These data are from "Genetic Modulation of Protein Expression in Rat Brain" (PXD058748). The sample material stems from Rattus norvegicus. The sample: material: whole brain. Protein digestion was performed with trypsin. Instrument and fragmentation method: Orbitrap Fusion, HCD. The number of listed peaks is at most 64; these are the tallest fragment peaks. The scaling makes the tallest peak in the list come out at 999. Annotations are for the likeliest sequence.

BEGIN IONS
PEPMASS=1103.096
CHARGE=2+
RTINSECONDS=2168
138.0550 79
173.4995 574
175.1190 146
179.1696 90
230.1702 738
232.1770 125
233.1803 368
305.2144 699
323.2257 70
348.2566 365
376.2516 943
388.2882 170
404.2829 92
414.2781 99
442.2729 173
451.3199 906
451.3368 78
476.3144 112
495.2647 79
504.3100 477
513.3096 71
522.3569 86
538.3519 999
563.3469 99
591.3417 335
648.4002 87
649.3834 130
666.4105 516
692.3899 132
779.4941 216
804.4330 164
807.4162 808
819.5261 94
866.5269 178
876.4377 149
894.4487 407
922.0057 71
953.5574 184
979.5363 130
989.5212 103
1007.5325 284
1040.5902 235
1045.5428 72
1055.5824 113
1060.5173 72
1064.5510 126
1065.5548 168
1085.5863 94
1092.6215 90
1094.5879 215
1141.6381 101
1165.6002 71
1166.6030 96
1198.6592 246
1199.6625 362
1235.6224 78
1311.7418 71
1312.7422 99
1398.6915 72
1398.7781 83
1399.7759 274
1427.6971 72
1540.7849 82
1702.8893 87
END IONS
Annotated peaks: [(305.2144, "tag ion"), (348.2566, "a1"), (376.2516, "b1"), (451.3199, "y1"), (476.3144, "a2"), (504.3100, "b2"), (538.3519, "y2"), (563.3469, "a3"), (591.3417, "b3"), (648.4002, "y3-H2O"), (649.3834, "y3-NH3"), (666.4105, "y3"), (692.3899, "b4"), (779.4941, "y4"), (807.4162, "b5"), (866.5269, "y5"), (876.4377, "b6-H2O"), (894.4487, "b6"), (953.5574, "y6"), (979.5363, "a7"), (989.5212, "b7-H2O"), (1007.5325, "b7"), (1040.5902, "y7"), (1064.5510, "b8"), (1094.5879, "p-NH3²⁺"), (1141.6381, "y8"), (1165.6002, "b9"), (1166.6030, "b9 13C"), (1198.6592, "y9"), (1199.6625, "y9 13C"), (1311.7418, "y10"), (1312.7422, "y10 13C"), (1398.7781, "y11")]
Suggested sequence: (tmtpro)-AQSTDSLGTSSSLQSK(tmtpro)
Conf.: confident, 99%
Modifications: a TMTpro tag on the N-terminus and a TMTpro tag on K16; Calculated monoisotopic mass: 2204.1782 Da; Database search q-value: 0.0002; Protein: Rab GTPase-binding effector protein 1 (Rabep1, O35550); Measured neutral mass: 2204.177 Da; Residues the ladder does not order: none